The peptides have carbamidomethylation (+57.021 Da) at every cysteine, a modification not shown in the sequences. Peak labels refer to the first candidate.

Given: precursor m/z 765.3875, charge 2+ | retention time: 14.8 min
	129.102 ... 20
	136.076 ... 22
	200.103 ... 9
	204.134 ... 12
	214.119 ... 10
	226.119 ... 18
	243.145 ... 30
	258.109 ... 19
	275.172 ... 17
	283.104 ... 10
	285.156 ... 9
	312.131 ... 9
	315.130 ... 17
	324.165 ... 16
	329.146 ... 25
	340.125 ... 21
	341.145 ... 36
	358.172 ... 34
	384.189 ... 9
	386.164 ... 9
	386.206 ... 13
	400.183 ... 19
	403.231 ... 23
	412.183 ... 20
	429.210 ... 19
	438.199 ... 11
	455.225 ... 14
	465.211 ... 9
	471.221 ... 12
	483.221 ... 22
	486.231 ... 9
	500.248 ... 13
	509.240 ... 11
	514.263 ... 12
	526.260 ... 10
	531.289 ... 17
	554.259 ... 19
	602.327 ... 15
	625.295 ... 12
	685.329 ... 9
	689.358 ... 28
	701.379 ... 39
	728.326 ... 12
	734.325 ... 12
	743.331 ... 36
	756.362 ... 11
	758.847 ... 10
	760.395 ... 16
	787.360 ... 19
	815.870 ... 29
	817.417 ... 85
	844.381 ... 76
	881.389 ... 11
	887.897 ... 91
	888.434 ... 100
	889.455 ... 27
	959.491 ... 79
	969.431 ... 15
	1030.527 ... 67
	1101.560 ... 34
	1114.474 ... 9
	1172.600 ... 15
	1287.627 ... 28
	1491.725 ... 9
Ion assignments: 129.102 -> y1-H2O, 200.103 -> internal-AQ, 204.134 -> y2, 214.119 -> internal-AAA, 226.119 -> b2-NH3, 243.145 -> b2, 258.109 -> internal-DAA, 275.172 -> y3, 285.156 -> internal-AAAA, 329.146 -> internal-DAAA, 341.145 -> b3-NH3, 358.172 -> b3, 386.206 -> y4-NH3, 403.231 -> y4, 412.183 -> b4-NH3, 429.210 -> b4, 483.221 -> b5-NH3, 500.248 -> b5, 514.263 -> y5-NH3, 531.289 -> y5, 554.259 -> b6-NH3, 602.327 -> y6, 625.295 -> b7-NH3, 689.358 -> y7, 760.395 -> y8, 817.417 -> y9, 959.491 -> y11, 1030.527 -> y12, 1101.560 -> y13, 1172.600 -> y14, 1287.627 -> y15
Peptide call: AK(+43.01)DAAAAAGASAQQAGK
Reliability: 90%
Chemical formula: C61H104N22O24 | Error: +0.7 ppm | Explained intensity: 52% | Cleavages seen: 13 of 16 | Protein's organism: Arabidopsis thaliana | Observed mass: 1528.760 Da

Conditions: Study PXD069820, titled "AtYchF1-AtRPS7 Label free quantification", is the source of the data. The sample material stems from Arabidopsis thaliana. The proteins had been digested by trypsin. Measured on Orbitrap Fusion Lumos (HCD).